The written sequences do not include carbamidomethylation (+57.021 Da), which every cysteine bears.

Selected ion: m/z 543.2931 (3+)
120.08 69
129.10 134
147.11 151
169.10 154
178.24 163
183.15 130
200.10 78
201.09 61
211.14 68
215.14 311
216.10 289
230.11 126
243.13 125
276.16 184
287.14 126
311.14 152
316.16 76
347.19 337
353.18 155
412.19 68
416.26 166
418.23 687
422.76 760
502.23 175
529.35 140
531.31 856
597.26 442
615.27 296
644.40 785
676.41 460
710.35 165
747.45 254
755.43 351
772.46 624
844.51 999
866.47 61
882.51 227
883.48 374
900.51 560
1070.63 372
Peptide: (+42.01)-ASQTQGIQQLLAAEK (confident)
Modifications: acetylation on the N-terminus; Theoretical neutral mass: 1626.8577 Da; Error: -0.1 ppm; Bonds covered: 11 of 14; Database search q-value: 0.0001; Measured neutral mass: 1626.857 Da
Marked peaks: 129.10 y1-H2O; 147.11 y1; 201.09 b2; 216.10 internal SQ; 230.11 internal QT; 276.16 y2; 287.14 internal TQG; 311.14 b3-H2O; 347.19 y3; 412.19 b4-H2O; 418.23 y4; 531.31 y5; 597.26 b6-H2O; 615.27 b6; 644.40 y6; 710.35 b7-H2O; 755.43 y7-NH3; 772.46 y7; 882.51 y8-H2O; 883.48 y8-NH3; 900.51 y8; 1070.63 y10

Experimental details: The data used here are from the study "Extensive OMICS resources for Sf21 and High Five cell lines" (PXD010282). Organisms in this study: Spodoptera frugiperda and Trichoplusia ni. Enzyme: trypsin. Where isotope peaks gave a fragment's charge, it was converted to its singly charged m/z.